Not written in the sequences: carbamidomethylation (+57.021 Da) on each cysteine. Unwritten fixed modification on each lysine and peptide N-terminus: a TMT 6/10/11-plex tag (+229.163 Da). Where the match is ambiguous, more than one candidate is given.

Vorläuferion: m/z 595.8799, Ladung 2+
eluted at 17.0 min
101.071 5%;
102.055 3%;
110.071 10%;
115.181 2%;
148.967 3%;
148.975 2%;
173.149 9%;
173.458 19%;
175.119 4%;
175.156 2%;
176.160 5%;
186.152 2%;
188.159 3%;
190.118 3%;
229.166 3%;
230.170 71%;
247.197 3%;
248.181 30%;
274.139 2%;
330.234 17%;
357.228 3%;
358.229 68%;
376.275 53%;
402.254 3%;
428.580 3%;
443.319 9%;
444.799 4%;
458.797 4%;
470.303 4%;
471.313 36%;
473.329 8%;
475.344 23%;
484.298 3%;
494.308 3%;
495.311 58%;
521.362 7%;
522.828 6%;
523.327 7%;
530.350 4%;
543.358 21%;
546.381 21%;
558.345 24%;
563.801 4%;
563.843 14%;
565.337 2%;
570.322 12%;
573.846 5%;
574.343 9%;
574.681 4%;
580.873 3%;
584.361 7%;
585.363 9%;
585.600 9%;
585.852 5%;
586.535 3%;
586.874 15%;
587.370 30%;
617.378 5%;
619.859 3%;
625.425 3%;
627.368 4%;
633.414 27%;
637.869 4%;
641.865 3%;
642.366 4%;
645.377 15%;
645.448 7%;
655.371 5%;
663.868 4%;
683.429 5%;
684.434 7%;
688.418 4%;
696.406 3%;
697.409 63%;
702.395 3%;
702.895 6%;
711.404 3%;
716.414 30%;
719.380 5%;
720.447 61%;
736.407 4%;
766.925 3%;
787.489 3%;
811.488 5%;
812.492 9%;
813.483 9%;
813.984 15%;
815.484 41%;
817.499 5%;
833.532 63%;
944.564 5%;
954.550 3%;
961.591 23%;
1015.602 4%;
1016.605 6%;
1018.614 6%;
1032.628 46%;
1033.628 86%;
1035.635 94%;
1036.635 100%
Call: QLSSAVK
Certainty: confident, 99%
Competing matches: none
PTMs: only the fixed ones | Elemental formula: C47[13C]8H97N11[15N]2O15 | Bonds covered: 6 of 6 | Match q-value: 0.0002 | Protein match: Testis-specific serine/threonine-protein kinase 2 (TSSK2, Q96PF2) | Protein positions: 119-125 | Protein's organism: Homo sapiens | Precursor neutral mass: 1189.745 Da
Assignments: 101.071 (imm Q); 230.170 (cleaved tag); 330.234 (a1); 358.229 (b1); 376.275 (y1); 443.319 (a2); 471.313 (b2); 475.344 (y2); 530.350 (a3); 546.381 (y3); 558.345 (b3); 586.874 (prec-H2O^2); 587.370 (prec-NH3^2); 617.378 (a4); 627.368 (b4-H2O); 633.414 (y4); 645.377 (b4); 688.418 (a5); 716.414 (b5); 720.447 (y5); 787.489 (a6); 815.484 (b6); 833.532 (y6)

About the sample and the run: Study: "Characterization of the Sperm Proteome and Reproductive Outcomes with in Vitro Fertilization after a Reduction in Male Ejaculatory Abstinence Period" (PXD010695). The biological source of the sample is Homo sapiens. The sample: material: sperm from semen; clinical group: normal. Digest: trypsin. Mass spectrometer: Orbitrap Fusion. Fragmentation method: HCD.